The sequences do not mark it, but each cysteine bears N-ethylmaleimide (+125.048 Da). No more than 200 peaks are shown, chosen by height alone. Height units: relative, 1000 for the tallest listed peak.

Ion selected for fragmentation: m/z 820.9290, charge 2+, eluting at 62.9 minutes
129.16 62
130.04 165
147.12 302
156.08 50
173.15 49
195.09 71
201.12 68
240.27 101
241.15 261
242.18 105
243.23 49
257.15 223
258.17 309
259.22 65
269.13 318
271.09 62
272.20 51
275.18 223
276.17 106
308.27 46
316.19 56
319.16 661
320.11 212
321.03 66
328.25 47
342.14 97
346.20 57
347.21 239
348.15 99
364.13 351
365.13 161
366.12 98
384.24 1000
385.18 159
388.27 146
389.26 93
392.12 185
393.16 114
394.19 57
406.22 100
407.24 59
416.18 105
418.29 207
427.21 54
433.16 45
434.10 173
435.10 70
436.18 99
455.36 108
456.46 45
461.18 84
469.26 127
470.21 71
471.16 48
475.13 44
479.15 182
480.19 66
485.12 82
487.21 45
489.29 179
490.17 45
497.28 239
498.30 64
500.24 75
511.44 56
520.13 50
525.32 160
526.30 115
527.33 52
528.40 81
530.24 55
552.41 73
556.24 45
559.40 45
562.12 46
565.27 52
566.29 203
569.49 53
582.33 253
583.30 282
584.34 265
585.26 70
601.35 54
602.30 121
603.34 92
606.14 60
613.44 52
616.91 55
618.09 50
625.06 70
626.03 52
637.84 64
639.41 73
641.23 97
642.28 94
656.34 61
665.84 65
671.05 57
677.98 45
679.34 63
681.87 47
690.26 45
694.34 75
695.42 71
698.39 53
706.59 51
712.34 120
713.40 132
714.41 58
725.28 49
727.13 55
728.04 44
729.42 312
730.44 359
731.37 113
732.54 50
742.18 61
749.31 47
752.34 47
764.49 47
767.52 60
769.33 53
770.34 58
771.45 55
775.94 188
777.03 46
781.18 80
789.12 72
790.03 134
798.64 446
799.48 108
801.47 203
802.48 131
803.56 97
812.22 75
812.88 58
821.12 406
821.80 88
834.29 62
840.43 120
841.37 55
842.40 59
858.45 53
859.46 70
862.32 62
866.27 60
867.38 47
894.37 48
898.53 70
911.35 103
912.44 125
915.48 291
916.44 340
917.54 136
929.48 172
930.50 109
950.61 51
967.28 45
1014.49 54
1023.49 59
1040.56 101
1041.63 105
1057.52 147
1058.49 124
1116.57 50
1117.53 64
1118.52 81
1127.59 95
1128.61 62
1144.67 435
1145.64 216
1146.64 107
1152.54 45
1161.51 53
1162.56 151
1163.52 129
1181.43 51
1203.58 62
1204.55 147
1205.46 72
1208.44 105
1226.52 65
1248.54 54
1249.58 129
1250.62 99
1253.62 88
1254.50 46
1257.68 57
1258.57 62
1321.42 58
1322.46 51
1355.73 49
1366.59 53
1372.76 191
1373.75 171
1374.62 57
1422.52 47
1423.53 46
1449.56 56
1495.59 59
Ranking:
1. [Delta:H(2)C(2)]-IEDLSQQAQLAAAEK [probable, 85%]
2. anything else [outside chance, 15%]
Mods: an acetaldehyde adduct on the N-terminus
Theoretical neutral mass: 1639.8417 Da
Backbone bonds with an ion: 13 of 14
Neutral mass: 1639.843 Da
What each peak is:
y1-H2O: 129.16
y1: 147.12
a2: 241.15
y2-H2O: 258.17
b2: 269.13
y2: 276.17
y3: 347.21
b3: 384.24
b3 13C: 385.18
y4: 418.29
a4: 469.26
y5: 489.29
y5 13C: 490.17
b4: 497.28
b4 13C: 498.30
b5-H2O: 566.29
y6: 602.30
b6-H2O: 694.34
b6: 712.34
y7-NH3: 713.40
y7-NH3 13C: 714.41
y7: 730.44
y7 13C: 731.37
y8: 801.47
y8 13C: 802.48
b7: 840.43
b7 13C: 841.37
y9: 929.48
y9 13C: 930.50
y10-NH3: 1040.56
y10: 1057.52
y10 13C: 1058.49
y11-NH3: 1127.59
y11-NH3 13C: 1128.61
y11: 1144.67
y11 13C: 1145.64
b10: 1152.54
y12: 1257.68
y13-NH3: 1355.73
y13: 1372.76
y13 13C: 1373.75

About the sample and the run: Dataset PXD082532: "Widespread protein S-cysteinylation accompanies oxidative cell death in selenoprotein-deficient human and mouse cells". Species listed for the study: Homo sapiens and Mus musculus. Sample conditions: extract: in-gel tryptic digest. Digestion: trypsin. Fragmentation was carried out by HCD, with Orbitrap Fusion Lumos as the instrument. The fragment scans are low resolution (about ±0.5 m/z).